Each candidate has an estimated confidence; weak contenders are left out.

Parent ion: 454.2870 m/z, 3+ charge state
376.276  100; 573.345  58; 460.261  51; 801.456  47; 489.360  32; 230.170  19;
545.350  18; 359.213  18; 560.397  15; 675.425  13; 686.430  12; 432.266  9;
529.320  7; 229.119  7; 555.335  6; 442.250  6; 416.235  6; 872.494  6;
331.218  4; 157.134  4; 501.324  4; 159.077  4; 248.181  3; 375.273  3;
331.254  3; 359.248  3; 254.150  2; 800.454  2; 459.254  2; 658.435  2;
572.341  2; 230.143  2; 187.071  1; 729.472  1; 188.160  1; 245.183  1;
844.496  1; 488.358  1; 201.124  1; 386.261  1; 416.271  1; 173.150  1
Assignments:
| m/z | ion |
|---|---|
| 159.08 | internal DA-CO |
| 187.07 | internal DA |
| 201.12 | internal LD-CO |
| 229.12 | internal LD |
| 230.17 | whole tag |
| 245.18 | y2++ |
| 331.22 | a1 |
| 359.21 | b1 |
| 359.25 | y1-NH3 |
| 376.28 | y1 |
| 432.27 | a2 |
| 442.25 | b2-H2O |
| 460.26 | b2 |
| 489.36 | y2 |
| 545.35 | a3 |
| 555.34 | b3-H2O |
| 560.40 | y3 |
| 573.35 | b3 |
| 658.44 | a4 |
| 675.43 | y4 |
| 686.43 | b4 |
| 801.46 | b5 |
| 844.50 | a6 |
| 872.49 | b6 |
ID: [TMT6plex]-ETLLDAIK[TMT6plex]
ID confidence: 99%
Elemental formula: C56[13C]8H111N11[15N]2O18
Calculated monoisotopic mass: 1359.8379 Da
Error: +0.9 ppm
Bonds covered: 7 of 7
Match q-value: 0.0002
Protein: Collagen alpha-1(XIV) chain (COL14A1, Q05707)
Location: 1094-1101
Protein's organism: Homo sapiens
Precursor neutral mass: 1359.839 Da

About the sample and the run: In terms of species, the sample is from Homo sapiens. Sample details: material: lung tissue; clinical group: never-smoker lung adenocarcinoma without EGFR or ALK alteration; extract: tryptic peptides, high-pH reversed-phase fraction, global proteome; fraction: 24. Digest: trypsin. Recorded with HCD fragmentation (instrument: Q Exactive).